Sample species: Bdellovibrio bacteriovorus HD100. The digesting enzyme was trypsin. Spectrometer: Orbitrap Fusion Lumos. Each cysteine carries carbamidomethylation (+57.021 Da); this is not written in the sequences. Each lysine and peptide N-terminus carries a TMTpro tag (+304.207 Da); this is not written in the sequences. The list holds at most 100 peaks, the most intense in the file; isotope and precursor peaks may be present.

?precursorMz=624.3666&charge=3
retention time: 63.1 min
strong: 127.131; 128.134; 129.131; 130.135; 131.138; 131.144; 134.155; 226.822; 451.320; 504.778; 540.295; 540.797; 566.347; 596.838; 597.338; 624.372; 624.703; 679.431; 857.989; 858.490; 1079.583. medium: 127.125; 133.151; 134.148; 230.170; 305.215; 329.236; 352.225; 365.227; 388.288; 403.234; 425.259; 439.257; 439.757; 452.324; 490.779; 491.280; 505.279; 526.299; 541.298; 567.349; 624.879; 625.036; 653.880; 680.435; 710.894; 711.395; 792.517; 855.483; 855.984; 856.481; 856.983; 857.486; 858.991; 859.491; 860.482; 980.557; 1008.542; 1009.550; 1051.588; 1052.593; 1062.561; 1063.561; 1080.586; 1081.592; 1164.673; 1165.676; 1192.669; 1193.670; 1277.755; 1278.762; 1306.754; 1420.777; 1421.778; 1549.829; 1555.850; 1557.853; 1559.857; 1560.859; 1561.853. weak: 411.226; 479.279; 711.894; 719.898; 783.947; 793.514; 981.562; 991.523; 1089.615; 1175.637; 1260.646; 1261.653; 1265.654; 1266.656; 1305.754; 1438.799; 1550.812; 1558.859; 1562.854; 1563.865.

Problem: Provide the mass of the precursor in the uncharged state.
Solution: 1870.078 Da, from (m/z − 1.00728) × 3.

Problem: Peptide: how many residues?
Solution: 11 residues in total.

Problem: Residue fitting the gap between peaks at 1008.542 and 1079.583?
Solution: Observed 71.041, residue mass 71.037, matched to alanine (A).

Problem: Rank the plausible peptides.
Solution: RIESSMAIIDK (0.99)

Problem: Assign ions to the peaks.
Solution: [(624.703, "precursor+++ M+1"), (566.347, "y2+"), (540.295, "b7++"), (624.372, "precursor+++"), (540.797, "b7++ M+1"), (679.431, "y3+"), (129.131, "reporter"), (451.320, "y1+"), (130.135, "reporter"), (131.138, "reporter"), (131.144, "reporter"), (128.134, "reporter"), (596.838, "b8++"), (1079.583, "b7+"), (127.131, "reporter"), (134.155, "reporter"), (597.338, "b8++ M+1"), (504.778, "b6++"), (625.036, "precursor+++ M+2"), (133.151, "reporter"), (711.395, "b10++ M+1"), (134.148, "reporter"), (1080.586, "b7+ M+1"), (127.125, "reporter"), (1192.669, "b8+"), (505.279, "b6++ M+1"), (1164.673, "a8+"), (1165.676, "a8+ M+1"), (710.894, "b10++"), (1193.670, "b8+ M+1"), (1051.588, "a7+"), (567.349, "y2+ M+1"), (680.435, "y3+ M+1"), (1421.778, "b10+ M+1"), (541.298, "b7++ M+2"), (439.257, "b5++"), (452.324, "y1+ M+1"), (1008.542, "b6+"), (352.225, "b3++"), (792.517, "y4+"), (1052.593, "a7+ M+1"), (1420.777, "b10+"), (980.557, "a6+"), (1062.561, "b7-NH3+"), (1009.550, "b6+ M+1"), (860.482, "b5-NH3+"), (1277.755, "a9+"), (1306.754, "b9+ M+1"), (305.215, "intact tag"), (1081.592, "b7+ M+2"), (439.757, "b5++ M+1"), (1278.762, "a9+ M+1"), (1063.561, "b7-NH3+ M+1"), (1305.754, "b9+"), (711.894, "b10++ M+2"), (1175.637, "b8-NH3+"), (981.562, "a6+ M+1"), (793.514, "y4+ M+1"), (991.523, "b6-NH3+")]

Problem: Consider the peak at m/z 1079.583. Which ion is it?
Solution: m/z 1079.583, ion b7+, the first 7 residues (RIESSMA), charge 1+.

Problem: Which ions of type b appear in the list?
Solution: b3, b5, b6, b7, b8, b9 and b10.